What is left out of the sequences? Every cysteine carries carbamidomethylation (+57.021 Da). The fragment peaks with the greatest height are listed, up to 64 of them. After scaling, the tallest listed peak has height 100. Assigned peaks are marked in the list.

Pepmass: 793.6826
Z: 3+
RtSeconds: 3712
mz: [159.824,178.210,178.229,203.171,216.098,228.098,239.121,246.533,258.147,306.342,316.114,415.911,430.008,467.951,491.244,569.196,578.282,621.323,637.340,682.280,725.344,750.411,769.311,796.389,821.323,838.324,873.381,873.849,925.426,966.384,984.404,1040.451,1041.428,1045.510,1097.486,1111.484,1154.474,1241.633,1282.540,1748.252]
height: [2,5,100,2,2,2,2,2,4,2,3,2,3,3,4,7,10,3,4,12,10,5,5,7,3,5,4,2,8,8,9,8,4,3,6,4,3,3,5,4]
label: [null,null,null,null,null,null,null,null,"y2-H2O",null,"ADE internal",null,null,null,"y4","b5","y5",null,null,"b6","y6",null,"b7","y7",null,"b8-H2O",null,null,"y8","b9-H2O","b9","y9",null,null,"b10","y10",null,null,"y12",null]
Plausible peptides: {"DNDSHISSQIGNADEAFSSQEK": 0.99}
Modified residues: none
Bonds covered: 12 of 21
Measured neutral mass: 2378.026 Da
Order not fixed by the main ion series: D1-H5, S8-Q9, G11-N12, S19-K22

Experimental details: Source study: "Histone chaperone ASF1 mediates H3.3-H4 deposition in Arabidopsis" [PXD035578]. Sample organism: Arabidopsis thaliana. The sample: strain: Col-0; method: IP-MS, 140 min gradient, Orbitrap. The proteins had been digested by trypsin. MS2 fragmentation method: HCD.